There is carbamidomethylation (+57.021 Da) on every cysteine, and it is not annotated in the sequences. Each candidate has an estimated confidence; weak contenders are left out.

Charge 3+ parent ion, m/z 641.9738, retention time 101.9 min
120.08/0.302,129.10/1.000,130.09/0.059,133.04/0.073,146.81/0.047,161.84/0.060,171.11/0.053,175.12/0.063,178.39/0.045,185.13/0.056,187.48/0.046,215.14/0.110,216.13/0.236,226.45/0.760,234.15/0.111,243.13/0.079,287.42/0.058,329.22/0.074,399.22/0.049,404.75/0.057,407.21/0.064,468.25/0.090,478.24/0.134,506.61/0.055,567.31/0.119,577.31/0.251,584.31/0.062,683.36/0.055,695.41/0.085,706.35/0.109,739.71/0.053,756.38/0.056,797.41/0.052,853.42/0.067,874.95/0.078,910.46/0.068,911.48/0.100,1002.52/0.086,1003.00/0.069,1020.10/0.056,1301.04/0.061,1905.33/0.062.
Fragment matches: 175.12 is y(1) +R, 407.21 is y(3) +MT, 478.24 is y(4) +A, 577.31 is y(5) +V, 706.35 is y(6) +E, 853.42 is y(7) +F, 120.08 is imm. F, 133.04 is imm. C(cam)
Call: ILHIDFGDCFEVAMTR - 90%
PTMs: only the fixed ones | Calculated monoisotopic mass: 1922.9019 Da | Share of listed intensity explained: 21% | Cleavages seen: 6 of 15 | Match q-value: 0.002 | From protein: Serine/threonine-protein kinase mTOR (MTOR, P42345) | Location: 2353-2368 | Stretches of unproven order: I1-C9, M14-T15

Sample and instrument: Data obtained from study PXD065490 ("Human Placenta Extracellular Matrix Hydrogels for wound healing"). Organism(s): Homo sapiens. The sample: material: decellularized placental extracellular matrix. Enzymatic digestion was performed using trypsin. The data come from Orbitrap Exploris 480.